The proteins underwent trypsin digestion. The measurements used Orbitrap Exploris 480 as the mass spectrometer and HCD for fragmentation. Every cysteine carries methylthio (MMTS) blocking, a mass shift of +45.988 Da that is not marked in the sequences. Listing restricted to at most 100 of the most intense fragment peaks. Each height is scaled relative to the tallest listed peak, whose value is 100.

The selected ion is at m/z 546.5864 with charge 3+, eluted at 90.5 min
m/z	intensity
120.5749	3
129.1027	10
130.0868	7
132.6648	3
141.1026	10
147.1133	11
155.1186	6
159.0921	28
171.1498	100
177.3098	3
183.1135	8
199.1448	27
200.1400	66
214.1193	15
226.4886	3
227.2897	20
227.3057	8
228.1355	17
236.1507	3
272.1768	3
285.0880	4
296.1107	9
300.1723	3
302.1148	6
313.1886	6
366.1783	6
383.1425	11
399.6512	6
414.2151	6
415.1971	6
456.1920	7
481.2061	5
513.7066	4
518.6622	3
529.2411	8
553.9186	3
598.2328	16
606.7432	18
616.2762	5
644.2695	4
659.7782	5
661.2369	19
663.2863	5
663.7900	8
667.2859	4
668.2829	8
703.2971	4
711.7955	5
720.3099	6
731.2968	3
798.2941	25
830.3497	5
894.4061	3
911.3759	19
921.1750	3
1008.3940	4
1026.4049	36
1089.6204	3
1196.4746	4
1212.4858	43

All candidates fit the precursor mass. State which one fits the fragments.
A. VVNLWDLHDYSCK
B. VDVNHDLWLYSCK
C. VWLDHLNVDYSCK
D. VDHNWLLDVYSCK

A.

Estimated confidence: confident, 99%
Marked peaks: a2 (171.1498), NL-CO internal (200.1400), y9 (1212.4858), y8 (1026.4049), immonium W (159.0921), b2 (199.1448), y6 (798.2941), y5 (661.2369), y7 (911.3759), y9 2+ (606.7432), NL internal (228.1355), y9-NH3 2+ (598.2328), VN internal (214.1193), y3 (383.1425), y1 (147.1133), y1-H2O (129.1027), y2 (296.1107), NLWD internal (529.2411), y10 2+ isotope (663.7900), y1-NH3 (130.0868), y7 2+ (456.1920), y11 2+ (720.3099), WD internal (302.1148), NLW internal (414.2151), y6 2+ (399.6512), LWD internal (415.1971), DLH internal (366.1783), b3 (313.1886), DLHD internal (481.2061), y10 2+ (663.2863), y11-NH3 2+ (711.7955), y8 2+ (513.7066), y8-H2O (1008.3940), LW internal (300.1723), LW-CO internal (272.1768)